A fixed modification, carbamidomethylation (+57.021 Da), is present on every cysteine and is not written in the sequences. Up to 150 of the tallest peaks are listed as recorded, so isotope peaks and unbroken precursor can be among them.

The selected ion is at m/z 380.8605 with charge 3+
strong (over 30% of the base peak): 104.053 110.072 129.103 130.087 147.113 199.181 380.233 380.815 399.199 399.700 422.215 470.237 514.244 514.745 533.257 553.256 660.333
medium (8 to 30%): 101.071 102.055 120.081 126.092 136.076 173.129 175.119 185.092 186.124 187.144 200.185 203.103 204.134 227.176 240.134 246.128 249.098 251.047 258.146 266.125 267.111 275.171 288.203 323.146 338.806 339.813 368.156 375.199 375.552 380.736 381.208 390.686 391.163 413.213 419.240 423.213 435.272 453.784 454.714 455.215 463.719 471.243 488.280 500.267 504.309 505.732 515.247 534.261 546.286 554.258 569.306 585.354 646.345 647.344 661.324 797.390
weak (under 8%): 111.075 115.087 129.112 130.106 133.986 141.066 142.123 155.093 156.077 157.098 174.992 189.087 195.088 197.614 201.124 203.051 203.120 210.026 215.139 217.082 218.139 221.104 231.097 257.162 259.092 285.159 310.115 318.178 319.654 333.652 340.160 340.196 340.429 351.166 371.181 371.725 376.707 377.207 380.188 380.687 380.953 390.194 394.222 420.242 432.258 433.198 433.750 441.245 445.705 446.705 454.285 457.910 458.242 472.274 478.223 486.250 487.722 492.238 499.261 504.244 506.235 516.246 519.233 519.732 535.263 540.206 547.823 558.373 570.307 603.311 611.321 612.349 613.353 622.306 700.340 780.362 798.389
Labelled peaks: 102.06: imm E, 110.07: imm H, 111.08: imm H 13C, 129.10: y1-H2O, 130.09: y1-NH3, 130.11: y1-H2O 13C, 147.11: y1, 186.12: y2-H2O, 187.14: a2, 204.13: y2, 215.14: b2, 310.12: internal HGD, 318.18: y3, 368.16: internal TEH, 375.20: y4, 390.19: y8-H2O++, 390.69: y8-NH3++, 399.20: y8++, 399.70: y8++ 13C, 454.71: y9-H2O++, 455.22: y9-H2O++ 13C, 463.72: y9++, 488.28: y5, 505.73: y10-NH3++, 506.24: y10-NH3++ 13C, 514.24: y10++, 514.75: y10++ 13C, 515.25: y10++ 13C2, 603.31: y6, 660.33: y7, 780.36: y8-NH3, 797.39: y8, 798.39: y8 13C
Best match: ITEHGDLGNGK (prob. 0.99)
PTMs: none; Calculated mass: 1139.5571 Da; Intensity explained: 39%; Bonds covered: 10 of 10; Source protein: F-actin-capping protein subunit alpha-2 (CAPZA2, P47755); Precursor neutral mass: 1139.560 Da

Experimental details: Sampled organism(s): Homo sapiens. Sample conditions: strain: HUVEC; material: endothelial cell lysate immunoprecipitate; treatment: untreated; time: 0 min; method: nanoLC-MS/MS Q Exactive, label-free DDA. MS2 fragmentation method: HCD.